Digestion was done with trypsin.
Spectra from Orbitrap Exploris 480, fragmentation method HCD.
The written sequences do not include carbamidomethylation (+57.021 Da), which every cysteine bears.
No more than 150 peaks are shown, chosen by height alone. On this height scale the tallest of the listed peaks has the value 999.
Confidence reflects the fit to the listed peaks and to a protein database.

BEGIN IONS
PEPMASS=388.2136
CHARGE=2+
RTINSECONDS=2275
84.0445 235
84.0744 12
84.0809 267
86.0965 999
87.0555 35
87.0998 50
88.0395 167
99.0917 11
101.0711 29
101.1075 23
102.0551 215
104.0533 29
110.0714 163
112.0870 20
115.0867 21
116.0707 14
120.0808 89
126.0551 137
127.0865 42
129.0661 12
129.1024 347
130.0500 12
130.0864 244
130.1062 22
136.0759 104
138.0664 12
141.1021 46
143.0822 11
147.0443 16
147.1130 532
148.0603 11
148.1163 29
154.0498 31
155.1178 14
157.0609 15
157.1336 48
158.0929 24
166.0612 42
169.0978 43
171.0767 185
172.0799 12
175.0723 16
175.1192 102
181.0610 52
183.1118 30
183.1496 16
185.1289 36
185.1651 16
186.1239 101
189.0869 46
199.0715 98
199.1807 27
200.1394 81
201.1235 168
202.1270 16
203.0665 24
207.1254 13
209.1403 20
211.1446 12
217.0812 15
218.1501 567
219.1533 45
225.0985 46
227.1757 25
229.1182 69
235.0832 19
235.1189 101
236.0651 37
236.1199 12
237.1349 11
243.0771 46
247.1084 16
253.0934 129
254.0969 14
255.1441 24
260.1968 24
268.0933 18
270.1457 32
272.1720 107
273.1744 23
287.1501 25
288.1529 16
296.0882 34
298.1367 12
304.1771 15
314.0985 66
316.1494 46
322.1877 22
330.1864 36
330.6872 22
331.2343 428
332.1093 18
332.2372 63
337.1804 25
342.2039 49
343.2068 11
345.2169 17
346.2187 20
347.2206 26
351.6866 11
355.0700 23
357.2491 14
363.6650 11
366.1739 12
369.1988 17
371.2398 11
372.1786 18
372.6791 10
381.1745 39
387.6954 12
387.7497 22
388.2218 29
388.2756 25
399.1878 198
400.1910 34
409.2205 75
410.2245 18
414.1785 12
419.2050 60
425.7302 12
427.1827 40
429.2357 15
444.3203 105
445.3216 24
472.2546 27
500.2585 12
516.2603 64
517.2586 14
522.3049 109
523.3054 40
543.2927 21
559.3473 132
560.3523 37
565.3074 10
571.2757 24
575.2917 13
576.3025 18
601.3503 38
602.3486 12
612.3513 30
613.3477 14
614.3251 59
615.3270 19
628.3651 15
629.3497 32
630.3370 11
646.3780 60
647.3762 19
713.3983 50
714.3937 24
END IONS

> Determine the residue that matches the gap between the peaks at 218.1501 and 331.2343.
Delta = 113.0842; match: leucine or isoleucine (L/I) (residue mass 113.0841).

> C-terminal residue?
It is lysine (K).

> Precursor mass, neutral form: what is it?
(m/z − 1.00728) × 2 = 774.413 Da.

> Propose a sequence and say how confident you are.
ESDILAK [high, 99%]

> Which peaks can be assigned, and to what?
86.0965 (immonium L/I); 218.1501 (y2); 147.1130 (y1); 331.2343 (y3); 129.1024 (y1-18); 84.0809 (immonium K-17); 130.0864 (y1-17); 84.0445 (immonium E-18); 102.0551 (a1); 201.1235 (y2-17); 88.0395 (immonium D); 559.3473 (y5); 444.3203 (y4); 199.0715 (b2-18); 200.1394 (y2-18); 229.1182 (internal DI); 314.0985 (b3-18); 332.2372 (y3 iso1); 646.3780 (y6); 87.0998 (immonium L/I iso1); 342.2039 (internal DIL); 157.1336 (internal LA-28); 316.1494 (internal SDI); 189.0869 (a2); 219.1533 (y2 iso1); 427.1827 (b4-18); 560.3523 (y5 iso1); 185.1289 (internal LA); 629.3497 (y6-17); 148.1163 (y1 iso1); 199.1807 (internal IL-28); 227.1757 (internal IL); 445.3216 (y4 iso1); 203.0665 (internal SD); 101.1075 (immonium K); 130.1062 (y1-18 iso1); 647.3762 (y6 iso1); 332.1093 (b3); 202.1270 (y2-17 iso1); 175.0723 (internal SD-28); 628.3651 (y6-18); 429.2357 (internal SDIL); 217.0812 (b2); 343.2068 (internal DIL iso1)

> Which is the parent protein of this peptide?
10 kDa heat shock protein, mitochondrial (A0A8R2ARM1), residues 94 to 100.

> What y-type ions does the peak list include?
y1, y2, y3, y4, y5 and y6.

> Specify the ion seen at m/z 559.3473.
mz=559.3473; ion=y5; description=the last 5 residues (DILAK), charge 1+